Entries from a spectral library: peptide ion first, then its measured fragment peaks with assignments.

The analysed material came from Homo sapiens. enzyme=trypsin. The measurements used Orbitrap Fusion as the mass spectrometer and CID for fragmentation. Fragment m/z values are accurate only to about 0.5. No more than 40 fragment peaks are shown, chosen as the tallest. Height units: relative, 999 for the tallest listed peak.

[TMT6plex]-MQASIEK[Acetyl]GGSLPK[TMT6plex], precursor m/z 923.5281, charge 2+
376.25 125 y1
473.35 999 y2
474.37 241 y2 isotope
489.13 133 b2
560.25 146 b3
647.30 193 b4
730.39 112 y5
743.25 114 b5-NH3 or y12++
760.25 206
761.45 115
787.47 305 y6
788.50 200 y6 isotope
874.22 118
889.45 281 b6
890.32 186 b6 isotope
891.89 157
902.85 118
906.16 430
907.78 251
909.03 125
914.73 227 precursor-H2O++
915.52 132
957.56 186 y7
958.60 190
1059.60 166 b7
1060.55 189
1086.59 139 y8
1087.66 215
1117.48 181
1174.62 112
1261.68 218
1287.68 173
1355.77 176 b11-H2O
1356.83 324
1358.81 135
1373.80 182 b11
1374.91 338
1689.97 107
1692.01 146
1693.04 117
Assignment confidence: 99%

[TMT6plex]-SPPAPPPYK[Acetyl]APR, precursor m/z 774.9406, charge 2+
230.29 37
289.21 51 a1
317.23 169 b1
435.89 43 y7++
484.29 151 y8++
554.42 57 a4
582.28 198 b4
609.66 25
616.81 999 y11++
639.58 31
673.39 30
741.97 35
742.98 36
743.85 35
746.30 29
748.40 79
749.65 25
751.20 54
752.07 32
752.92 45
753.73 60
756.12 33
757.36 110
758.51 39
759.90 43
760.59 32
762.06 26
762.90 26
765.95 148 precursor-H2O++
870.62 81 y7
950.67 28 y8-NH3
967.67 378 y8
1038.67 52 y9
1135.73 100 y10
1206.60 26
1232.81 441 y11
1234.08 31
1319.74 53
1391.88 28
1393.78 27
Assignment confidence: 99%

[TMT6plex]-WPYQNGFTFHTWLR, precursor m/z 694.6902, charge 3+
376.27 173
416.26 177 b1
474.39 147 y3
488.53 396 b6++
554.28 119 y8++
575.30 276 y4
576.32 113 y4 isotope
583.06 102 y9++
602.91 133
640.15 249
642.98 104
674.29 230
675.32 104
676.21 258
676.92 138 b9-H2O++
677.58 213
678.66 162
680.09 187
683.26 999
684.91 106
686.38 174
688.92 146 precursor-H2O+++
712.34 231 y5
713.40 135 y5 isotope
754.31 176 b10++
762.75 127
773.78 116
796.27 98
804.46 205 b4
805.60 240
834.04 235 y13++
853.82 176
859.25 175
860.35 112
876.17 120
918.45 223 b5
960.46 313 y7
961.58 143 y7 isotope
963.25 123
975.47 145 b6
Assignment confidence: 99%